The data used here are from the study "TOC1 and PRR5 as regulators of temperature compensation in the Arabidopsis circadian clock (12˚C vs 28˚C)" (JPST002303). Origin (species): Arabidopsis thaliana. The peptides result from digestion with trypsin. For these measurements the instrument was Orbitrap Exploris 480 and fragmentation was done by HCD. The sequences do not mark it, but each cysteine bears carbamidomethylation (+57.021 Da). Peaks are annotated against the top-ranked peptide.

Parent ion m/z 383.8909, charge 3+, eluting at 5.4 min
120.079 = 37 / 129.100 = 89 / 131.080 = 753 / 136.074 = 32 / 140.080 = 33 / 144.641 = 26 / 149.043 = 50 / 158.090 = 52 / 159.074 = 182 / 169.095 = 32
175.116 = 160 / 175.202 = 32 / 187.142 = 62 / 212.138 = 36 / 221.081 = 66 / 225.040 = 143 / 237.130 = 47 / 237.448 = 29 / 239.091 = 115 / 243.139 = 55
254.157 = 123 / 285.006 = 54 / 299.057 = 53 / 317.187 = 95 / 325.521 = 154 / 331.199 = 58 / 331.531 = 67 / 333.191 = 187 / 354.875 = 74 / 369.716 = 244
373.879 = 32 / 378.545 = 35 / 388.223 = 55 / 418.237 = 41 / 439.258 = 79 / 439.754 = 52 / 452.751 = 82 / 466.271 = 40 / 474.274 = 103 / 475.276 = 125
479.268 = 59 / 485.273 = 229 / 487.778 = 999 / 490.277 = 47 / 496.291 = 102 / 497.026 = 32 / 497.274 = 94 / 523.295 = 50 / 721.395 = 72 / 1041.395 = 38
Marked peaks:
- 131.08: a2
- 158.09: y1-NH3
- 159.07: b2
- 169.10: AP internal
- 175.12: y1
- 243.14: y5++
- 254.16: PR internal
- 317.19: y3
- 331.20: y9+++
- 331.53: y9+++ M+1
- 333.19: b6++
- 354.88: y10+++
- 369.72: y7++
- 388.22: y4
- 452.75: b9++
- 479.27: b10-H2O++
- 485.27: y5
- 487.78: y9-NH3++
- 496.29: y9++
- 523.30: y10-NH3++
- 721.40: y7-NH3
What it could be:
1) SAPRPRPAAAR (confidence 0.99)
Precursor mass error: -1.6 ppm
Matched intensity: 68%
Backbone bonds with an ion: 8 of 10
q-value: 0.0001
Observed mass: 1148.651 Da